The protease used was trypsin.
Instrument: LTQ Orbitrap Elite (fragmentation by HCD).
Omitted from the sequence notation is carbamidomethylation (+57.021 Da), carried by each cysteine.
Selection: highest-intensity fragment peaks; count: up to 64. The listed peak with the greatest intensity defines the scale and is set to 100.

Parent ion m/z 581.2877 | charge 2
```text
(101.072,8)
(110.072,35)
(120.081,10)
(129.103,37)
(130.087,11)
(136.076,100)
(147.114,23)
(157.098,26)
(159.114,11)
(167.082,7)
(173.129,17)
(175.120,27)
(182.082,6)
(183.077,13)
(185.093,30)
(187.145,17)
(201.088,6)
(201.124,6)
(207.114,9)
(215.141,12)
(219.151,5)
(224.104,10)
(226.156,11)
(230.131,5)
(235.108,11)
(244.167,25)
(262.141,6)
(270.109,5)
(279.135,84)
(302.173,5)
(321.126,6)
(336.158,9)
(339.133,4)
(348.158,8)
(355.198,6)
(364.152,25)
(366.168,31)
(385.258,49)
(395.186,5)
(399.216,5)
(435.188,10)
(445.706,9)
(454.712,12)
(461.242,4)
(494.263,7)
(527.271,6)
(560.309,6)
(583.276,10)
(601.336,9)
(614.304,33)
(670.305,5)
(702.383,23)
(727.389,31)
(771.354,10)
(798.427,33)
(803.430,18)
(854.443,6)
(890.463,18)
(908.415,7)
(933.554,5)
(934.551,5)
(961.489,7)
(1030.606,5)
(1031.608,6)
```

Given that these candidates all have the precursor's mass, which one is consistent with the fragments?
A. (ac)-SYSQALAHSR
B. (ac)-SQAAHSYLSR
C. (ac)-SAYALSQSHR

C, which is (ac)-SAYALSQSHR. b and y ions with a match: 2 for A, 1 for B and 10 for C.

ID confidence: 99%
Fragment annotation: 136.076 imm(Y) | 110.072 imm(H) | 798.427 y7 | 614.304 y5 | 727.389 y6 | 175.120 y1 | 364.152 b3 | 183.077 b2-18 | 435.188 b4 | 336.158 a3 | 101.072 imm(Q) | 961.489 y8 | 201.088 b2 | 527.271 y4 | 399.216 y3
Looks chimeric with: DGPSTTTDPLR, 2+, precursor 580.28. Ions: 270.109 b3 | 385.258 y3 | 601.336 y5 | 702.383 y6 | 803.430 y7 | 890.463 y8